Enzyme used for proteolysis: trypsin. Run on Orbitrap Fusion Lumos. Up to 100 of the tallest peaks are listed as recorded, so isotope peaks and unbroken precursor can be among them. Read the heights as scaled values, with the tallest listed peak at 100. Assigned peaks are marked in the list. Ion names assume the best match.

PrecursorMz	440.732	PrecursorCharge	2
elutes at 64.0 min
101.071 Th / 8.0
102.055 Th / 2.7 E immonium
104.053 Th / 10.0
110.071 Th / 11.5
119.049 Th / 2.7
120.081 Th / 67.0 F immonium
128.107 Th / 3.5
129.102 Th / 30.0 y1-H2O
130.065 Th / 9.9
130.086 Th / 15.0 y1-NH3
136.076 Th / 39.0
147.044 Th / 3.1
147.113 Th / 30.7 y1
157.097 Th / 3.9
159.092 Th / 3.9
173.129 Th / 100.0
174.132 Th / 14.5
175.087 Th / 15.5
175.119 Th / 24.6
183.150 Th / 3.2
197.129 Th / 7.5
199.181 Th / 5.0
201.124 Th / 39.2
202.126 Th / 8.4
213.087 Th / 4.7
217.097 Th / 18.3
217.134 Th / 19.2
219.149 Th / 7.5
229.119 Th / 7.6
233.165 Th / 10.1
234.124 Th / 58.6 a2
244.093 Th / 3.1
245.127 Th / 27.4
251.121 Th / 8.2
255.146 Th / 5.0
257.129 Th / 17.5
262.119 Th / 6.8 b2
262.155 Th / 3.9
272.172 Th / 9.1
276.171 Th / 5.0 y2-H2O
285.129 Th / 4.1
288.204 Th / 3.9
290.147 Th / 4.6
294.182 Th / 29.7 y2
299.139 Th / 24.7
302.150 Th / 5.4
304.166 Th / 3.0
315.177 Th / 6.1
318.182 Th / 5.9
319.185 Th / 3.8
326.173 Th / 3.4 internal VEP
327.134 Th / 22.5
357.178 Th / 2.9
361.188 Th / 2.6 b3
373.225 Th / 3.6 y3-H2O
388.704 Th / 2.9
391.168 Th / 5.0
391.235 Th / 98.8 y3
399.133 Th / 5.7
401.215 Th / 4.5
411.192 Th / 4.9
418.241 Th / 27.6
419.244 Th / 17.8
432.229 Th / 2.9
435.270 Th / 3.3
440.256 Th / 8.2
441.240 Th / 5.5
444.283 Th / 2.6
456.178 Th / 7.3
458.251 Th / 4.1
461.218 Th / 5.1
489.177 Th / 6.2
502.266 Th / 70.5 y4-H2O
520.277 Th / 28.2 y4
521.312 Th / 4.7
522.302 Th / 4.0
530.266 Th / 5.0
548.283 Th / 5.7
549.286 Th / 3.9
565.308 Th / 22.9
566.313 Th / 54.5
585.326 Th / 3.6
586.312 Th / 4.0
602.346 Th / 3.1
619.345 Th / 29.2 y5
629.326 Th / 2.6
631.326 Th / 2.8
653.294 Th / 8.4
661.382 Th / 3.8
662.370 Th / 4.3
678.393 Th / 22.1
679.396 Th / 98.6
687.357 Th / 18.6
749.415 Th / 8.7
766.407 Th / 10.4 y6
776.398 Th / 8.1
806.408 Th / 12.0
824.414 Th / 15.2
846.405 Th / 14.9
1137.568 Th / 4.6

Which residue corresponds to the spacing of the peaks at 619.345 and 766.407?
Difference 147.062, in line with phenylalanine (F) (residue mass 147.068).

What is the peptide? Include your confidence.
1) NFVEPFK - near certain, 99%

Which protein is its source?
EFHB C-terminal EF-hand domain-containing protein (g.33880, A0A1B6GJ81, Cuerna arida), residues 184 to 190; it is shared, with other genes numbering 1.